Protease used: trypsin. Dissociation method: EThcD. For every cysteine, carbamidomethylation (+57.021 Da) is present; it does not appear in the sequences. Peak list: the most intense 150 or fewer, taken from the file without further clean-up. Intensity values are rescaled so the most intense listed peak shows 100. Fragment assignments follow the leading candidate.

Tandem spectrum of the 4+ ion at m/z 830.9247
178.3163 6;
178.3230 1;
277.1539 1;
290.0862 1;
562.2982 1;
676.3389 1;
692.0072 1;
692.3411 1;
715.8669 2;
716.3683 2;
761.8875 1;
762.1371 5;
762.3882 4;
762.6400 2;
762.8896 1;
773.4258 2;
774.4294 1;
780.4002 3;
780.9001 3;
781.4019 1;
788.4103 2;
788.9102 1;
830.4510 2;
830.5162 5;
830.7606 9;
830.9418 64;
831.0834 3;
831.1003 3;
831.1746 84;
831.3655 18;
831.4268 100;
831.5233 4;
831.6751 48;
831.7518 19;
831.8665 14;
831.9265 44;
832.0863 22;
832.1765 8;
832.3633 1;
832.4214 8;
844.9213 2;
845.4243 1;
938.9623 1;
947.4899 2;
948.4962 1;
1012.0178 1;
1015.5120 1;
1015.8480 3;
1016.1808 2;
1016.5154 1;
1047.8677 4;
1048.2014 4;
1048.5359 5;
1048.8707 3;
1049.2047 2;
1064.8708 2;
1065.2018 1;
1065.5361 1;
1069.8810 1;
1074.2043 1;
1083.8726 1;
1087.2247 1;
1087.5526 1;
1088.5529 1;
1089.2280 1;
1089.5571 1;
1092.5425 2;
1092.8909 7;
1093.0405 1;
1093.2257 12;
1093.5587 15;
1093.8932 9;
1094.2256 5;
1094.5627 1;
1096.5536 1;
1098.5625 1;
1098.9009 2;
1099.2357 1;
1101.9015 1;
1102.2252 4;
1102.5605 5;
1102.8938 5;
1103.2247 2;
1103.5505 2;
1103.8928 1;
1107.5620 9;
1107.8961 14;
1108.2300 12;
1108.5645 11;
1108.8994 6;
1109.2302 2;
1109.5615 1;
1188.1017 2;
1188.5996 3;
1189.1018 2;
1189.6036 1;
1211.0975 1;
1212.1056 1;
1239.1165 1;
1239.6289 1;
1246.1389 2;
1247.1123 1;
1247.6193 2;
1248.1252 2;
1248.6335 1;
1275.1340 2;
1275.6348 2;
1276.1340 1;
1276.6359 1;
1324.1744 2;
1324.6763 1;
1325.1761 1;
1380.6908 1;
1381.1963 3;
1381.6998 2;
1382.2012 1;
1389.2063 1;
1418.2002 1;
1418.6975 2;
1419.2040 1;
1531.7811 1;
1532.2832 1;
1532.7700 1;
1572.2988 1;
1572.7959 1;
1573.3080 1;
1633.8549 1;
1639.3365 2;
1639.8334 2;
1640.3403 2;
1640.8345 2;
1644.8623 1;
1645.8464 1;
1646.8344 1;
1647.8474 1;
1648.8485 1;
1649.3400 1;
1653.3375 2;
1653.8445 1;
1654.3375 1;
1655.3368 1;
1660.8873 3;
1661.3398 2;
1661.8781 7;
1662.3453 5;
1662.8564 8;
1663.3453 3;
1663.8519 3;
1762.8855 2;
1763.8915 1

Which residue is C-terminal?
K (lysine).

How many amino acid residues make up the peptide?
It has 30 residues.

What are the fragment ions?
788.4103 y13^2, 1015.5120 y28^3, 761.8875 y28^4, 773.4258 z7, 716.3683 z12^2, 780.4002 z13^2, 844.9213 z14^2, 938.9623 z16^2, 1188.1017 z21^2, 1380.6908 z25^2, 1047.8677 z29^3, 277.1539 b2, 1015.8480 b28^3, 562.2982 c5, 676.3389 c6, 947.4899 c9, 1762.8855 c17, 1211.0975 c22^2, 1275.1340 c23^2, 1418.2002 c26^2, 1531.7811 c28^2, 715.8669 y12-17^2, 774.4294 z7+1, 1107.5620 parent^3, 762.1371 y28^4 iso1, 762.3882 y28^4 iso2, 762.6400 y28^4 iso3, 780.9001 z13^2 iso1, 781.4019 z13^2 iso2, 788.9102 y13^2 iso1, 845.4243 z14^2 iso1, 948.4962 c9 iso1, 1016.1808 b28^3 iso1, 1016.5154 b28^3 iso2, 1048.2014 z29^3 iso1, 1048.5359 z29^3 iso2, 1048.8707 z29^3 iso3, 1107.8961 parent^3 iso1, 1108.2300 parent^3 iso2, 1108.5645 parent^3 iso3, 1188.5996 z21^2 iso1, 1189.1018 z21^2 iso2, 1189.6036 z21^2 iso3, 1275.6348 c23^2 iso1, 1276.1340 c23^2 iso2, 1276.6359 c23^2 iso3, 1381.1963 z25^2 iso1, 1381.6998 z25^2 iso2, 1382.2012 z25^2 iso3, 1418.6975 c26^2 iso1, 1419.2040 c26^2 iso2, 1532.2832 c28^2 iso1, 1763.8915 c17 iso1

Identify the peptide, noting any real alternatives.
YLPNGNAVTNLSLATSEQWTDKQTGQKVEK
Confidence: very high